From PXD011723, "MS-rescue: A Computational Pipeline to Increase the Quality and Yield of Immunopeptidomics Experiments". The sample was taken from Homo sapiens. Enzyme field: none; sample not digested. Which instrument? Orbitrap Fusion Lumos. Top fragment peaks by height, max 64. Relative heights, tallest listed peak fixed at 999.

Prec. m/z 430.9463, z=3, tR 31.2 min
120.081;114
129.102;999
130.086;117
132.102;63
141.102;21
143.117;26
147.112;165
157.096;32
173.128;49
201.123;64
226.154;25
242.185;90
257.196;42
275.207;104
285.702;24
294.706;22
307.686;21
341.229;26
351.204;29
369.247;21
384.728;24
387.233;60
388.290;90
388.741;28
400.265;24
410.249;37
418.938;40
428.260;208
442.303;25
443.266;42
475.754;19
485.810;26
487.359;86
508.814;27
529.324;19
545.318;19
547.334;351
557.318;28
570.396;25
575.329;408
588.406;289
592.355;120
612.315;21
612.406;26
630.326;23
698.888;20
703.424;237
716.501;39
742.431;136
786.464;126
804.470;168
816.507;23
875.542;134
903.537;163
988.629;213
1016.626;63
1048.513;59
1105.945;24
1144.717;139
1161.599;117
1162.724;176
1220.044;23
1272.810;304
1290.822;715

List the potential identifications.
RLASFKTVIKK
Confidence: very strong

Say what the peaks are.
y1 at 147.112 | y2 at 275.207 | y3 at 388.290 | y4 at 487.359 | y5 at 588.406 | y5++ at 294.706 | y6 at 716.501 | b3 at 341.229 | b4 at 428.260 | b5 at 575.329 | b6 at 703.424 | b7 at 804.470 | b8 at 903.537 | b9 at 1016.626 | b9++ at 508.814 | b10 at 1144.717 | y1-H2O at 129.102 | y1-NH3 at 130.086 | y2-H2O at 257.196 | y5-H2O at 570.396 | y5-H2O++ at 285.702 | b4-H2O at 410.249 | b5-H2O at 557.318 | b7-H2O at 786.464 | b8-H2O++ at 443.266 | a4 at 400.265 | a5 at 547.334 | a8 at 875.542 | a9 at 988.629 | prec at 1290.822 | int. KTVI at 442.303 | Imm-F at 120.081